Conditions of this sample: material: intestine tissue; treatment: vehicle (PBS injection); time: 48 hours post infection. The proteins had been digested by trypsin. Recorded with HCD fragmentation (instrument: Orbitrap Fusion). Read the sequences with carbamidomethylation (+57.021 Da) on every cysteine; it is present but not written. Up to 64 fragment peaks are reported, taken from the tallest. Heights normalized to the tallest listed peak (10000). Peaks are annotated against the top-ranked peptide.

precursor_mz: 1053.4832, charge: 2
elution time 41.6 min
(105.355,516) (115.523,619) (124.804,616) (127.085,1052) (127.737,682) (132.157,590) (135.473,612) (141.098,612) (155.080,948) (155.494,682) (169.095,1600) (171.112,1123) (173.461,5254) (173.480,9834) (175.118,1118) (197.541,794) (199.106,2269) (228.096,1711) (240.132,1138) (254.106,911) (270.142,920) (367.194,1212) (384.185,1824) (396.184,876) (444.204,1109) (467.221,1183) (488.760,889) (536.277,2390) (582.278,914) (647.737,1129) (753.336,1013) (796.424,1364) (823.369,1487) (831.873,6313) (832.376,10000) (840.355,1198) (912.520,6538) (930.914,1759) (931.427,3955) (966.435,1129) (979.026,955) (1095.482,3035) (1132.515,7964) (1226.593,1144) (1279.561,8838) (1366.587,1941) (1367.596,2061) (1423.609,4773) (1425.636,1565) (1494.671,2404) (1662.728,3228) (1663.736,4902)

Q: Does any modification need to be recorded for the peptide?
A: No, nothing to report.

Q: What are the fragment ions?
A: [(175.118, "y1 +R"), (536.277, "y4 +PYT"), (753.336, "y6 +GC"), (840.355, "y7 +S"), (1095.482, "y10 +PAS"), (1279.561, "y12 +PS"), (1366.587, "y13 +S"), (1423.609, "y14 +G"), (1494.671, "y15 +A"), (1662.728, "y17 +PA"), (831.873, "y17^2"), (930.914, "y19^2 +PT"), (966.435, "y20^2 +A"), (444.204, "b5"), (823.369, "y17-NH3^2"), (228.096, "b3-H2O"), (240.132, "int(PAA)"), (270.142, "int(APT)"), (367.194, "int(APTP)"), (384.185, "int(PAAGS)"), (832.376, "y17^2 isotope"), (1367.596, "y13 isotope"), (1663.736, "y17 isotope")]

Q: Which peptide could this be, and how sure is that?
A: SSAPTPAAGSPSPASSGCPYTR (confidence 99%)

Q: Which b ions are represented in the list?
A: b5.